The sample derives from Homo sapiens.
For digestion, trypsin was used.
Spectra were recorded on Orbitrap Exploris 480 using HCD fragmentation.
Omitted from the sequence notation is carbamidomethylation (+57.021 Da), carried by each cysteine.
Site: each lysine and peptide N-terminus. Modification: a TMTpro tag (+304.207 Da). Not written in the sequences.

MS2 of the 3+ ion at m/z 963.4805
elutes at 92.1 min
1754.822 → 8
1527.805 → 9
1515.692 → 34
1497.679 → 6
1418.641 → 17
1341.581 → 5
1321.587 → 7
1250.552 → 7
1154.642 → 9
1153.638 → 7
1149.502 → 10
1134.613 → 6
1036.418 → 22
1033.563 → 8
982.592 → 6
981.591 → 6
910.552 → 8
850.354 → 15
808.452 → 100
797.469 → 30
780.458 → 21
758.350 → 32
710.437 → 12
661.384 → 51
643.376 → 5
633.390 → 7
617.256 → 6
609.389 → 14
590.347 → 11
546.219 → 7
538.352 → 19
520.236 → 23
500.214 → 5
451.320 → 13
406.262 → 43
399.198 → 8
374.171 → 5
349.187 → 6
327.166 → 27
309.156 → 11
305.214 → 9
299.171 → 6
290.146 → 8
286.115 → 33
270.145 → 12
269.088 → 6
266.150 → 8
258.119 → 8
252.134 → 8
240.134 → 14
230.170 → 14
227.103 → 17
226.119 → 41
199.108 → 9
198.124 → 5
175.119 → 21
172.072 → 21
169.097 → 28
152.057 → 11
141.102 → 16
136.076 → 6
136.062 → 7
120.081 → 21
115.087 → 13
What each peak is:
m/z 808.452: b5+
m/z 661.384: b4+
m/z 406.262: b1+
m/z 226.119: int(PQ)
m/z 1515.692: y15+
m/z 758.350: y15++
m/z 169.097: int(PA)
m/z 327.166: int(PQT)
m/z 520.236: y4+
m/z 1036.418: y10+
m/z 120.081: imm(F)
m/z 780.458: a5+
m/z 175.119: y1+
m/z 1418.641: y14+
m/z 141.102: int(PA-CO)
m/z 850.354: y8+
m/z 240.134: int(PAA)
m/z 270.145: int(TPA)
m/z 309.156: int(PQT-H2O)
m/z 590.347: b3+
m/z 1149.502: y11+
m/z 305.214: whole tag
m/z 199.108: int(TP)
m/z 290.146: y2+
m/z 266.150: int(APP)
m/z 1754.822: y18+
m/z 1033.563: b7+
m/z 252.134: int(TPA-H2O)
m/z 1250.552: y12+
m/z 633.390: a4+
m/z 1321.587: y13+
m/z 1497.679: y15-H2O+
m/z 617.256: y5-H2O+
m/z 1134.613: b8+
m/z 198.124: int(PQ-CO)
m/z 643.376: b4-H2O+
Call: TPSAFPQTPAAPPATLGEGSADTEDR (confidence 99%)
Mods: only the fixed ones
Calculated monoisotopic mass: 2887.4160 Da
Precursor mass error: +1.3 ppm
Intensity explained: 69%
Backbone bonds with an ion: 16 of 25
Protein match: Histone-lysine N-methyltransferase EHMT1 (EHMT1, Q9H9B1)
Residues: 164-189
Order taken from the database: P2-S3, P6-Q7, P9-A11, G17-E18, G19-D22, T23-E24